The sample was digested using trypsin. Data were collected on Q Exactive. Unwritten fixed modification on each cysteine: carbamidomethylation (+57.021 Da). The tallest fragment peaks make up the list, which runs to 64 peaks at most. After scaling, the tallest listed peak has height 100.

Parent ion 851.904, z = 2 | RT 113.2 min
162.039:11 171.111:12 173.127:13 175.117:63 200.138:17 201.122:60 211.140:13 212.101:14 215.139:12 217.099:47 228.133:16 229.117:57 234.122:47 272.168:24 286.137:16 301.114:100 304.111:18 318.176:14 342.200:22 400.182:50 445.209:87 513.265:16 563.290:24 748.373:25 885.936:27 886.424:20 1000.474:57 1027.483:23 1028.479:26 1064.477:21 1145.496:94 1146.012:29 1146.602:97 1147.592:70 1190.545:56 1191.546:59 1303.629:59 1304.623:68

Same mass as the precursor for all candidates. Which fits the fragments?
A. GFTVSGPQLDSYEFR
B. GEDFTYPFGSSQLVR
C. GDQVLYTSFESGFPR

Option C.

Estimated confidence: firm, 99%
Fragment matches: [(175.117, "y1"), (272.168, "y2"), (301.114, "b3"), (400.182, "b4"), (513.265, "b5"), (563.290, "y5"), (1027.483, "y9"), (1028.479, "y9 iso1"), (1190.545, "y10"), (1191.546, "y10 iso1"), (1303.629, "y11"), (1304.623, "y11 iso1")]